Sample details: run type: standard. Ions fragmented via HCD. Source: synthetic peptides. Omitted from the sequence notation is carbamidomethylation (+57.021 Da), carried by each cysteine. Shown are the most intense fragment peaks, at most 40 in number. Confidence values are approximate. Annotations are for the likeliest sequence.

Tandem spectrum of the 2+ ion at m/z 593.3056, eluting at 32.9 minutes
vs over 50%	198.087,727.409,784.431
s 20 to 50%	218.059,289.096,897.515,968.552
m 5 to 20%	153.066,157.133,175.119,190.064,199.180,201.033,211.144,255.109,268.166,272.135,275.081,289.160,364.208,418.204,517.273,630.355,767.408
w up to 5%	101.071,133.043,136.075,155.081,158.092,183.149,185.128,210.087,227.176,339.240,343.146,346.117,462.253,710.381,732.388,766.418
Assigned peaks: 133.04 imm(C(cam)), 155.08 GP internal, 157.13 AL-CO internal, 158.09 y1-NH3, 175.12 y1, 183.15 PL-CO internal, 185.13 AL internal, 190.06 a2, 211.14 PL internal, 218.06 b2, 268.17 LGP internal, 272.14 y2-NH3, 289.10 b3, 289.16 y2, 364.21 y6(2+), 418.20 y3, 517.27 y4, 630.36 y5, 710.38 y6-NH3, 727.41 y6, 766.42 y7-H2O, 767.41 y7-NH3, 784.43 y7, 897.52 y8, 968.55 y9
What it could be:
1. GCALGPLVENR (confidence 99%)
Modified residues: only the fixed ones
Explained intensity: 77%
Observed mass: 1184.597 Da
Order not shown by the fragments: G1-C2